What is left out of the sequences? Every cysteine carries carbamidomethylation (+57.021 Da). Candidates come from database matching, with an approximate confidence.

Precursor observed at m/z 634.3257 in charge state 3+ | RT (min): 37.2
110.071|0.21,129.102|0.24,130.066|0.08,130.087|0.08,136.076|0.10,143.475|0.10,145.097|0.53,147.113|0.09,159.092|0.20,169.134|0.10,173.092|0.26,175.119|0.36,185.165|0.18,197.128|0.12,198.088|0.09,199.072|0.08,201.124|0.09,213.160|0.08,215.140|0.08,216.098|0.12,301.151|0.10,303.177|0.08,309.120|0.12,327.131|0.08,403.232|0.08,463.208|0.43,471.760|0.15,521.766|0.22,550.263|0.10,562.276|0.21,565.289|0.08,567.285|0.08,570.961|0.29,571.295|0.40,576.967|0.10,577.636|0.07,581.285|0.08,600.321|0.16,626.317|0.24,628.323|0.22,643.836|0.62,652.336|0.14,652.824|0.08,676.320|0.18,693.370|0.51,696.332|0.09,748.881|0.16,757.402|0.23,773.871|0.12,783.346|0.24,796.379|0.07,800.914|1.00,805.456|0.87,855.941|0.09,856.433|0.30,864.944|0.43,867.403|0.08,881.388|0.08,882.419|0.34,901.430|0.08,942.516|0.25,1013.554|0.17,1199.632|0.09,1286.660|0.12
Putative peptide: TAQSQVSWAHPEYIKR
How sure: almost certain, 99%
Formula: C85H129N25O25
From protein: Zinc finger protein sdc-3 (sdc-3, P34706)
Location: 1965-1980
Protein's organism: Caenorhabditis elegans
Cleavage: one end was not made by the enzyme
Stretches of unproven order: T1-A2, P11-K15
Matched peaks:
mz,ion
110.071,immonium H
136.076,immonium Y
145.097,a2+
159.092,immonium W
173.092,b2+
175.119,y1+
198.088,internal QS-H2O
216.098,internal QS
301.151,b3+
403.232,y6++
471.760,y7++
576.967,y14+++
600.321,y9++
628.323,precursor-H2O+++
643.836,y10++
693.370,y11++
748.881,y12-NH3++
757.402,y12++
800.914,y13++
805.456,y6+
855.941,y14-H2O++
856.433,y14-NH3++
864.944,y14++
942.516,y7+
1013.554,y8+
1199.632,y9+
1286.660,y10+

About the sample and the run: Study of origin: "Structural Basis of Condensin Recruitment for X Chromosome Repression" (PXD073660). Organism(s): Caenorhabditis elegans. Sample conditions: treatment: BS3 cross-linking; dose: 0.5 mM BS3; extract: in-gel trypsin digest of cross-linked bands. The proteins underwent trypsin digestion. The instrument was Orbitrap Ascend.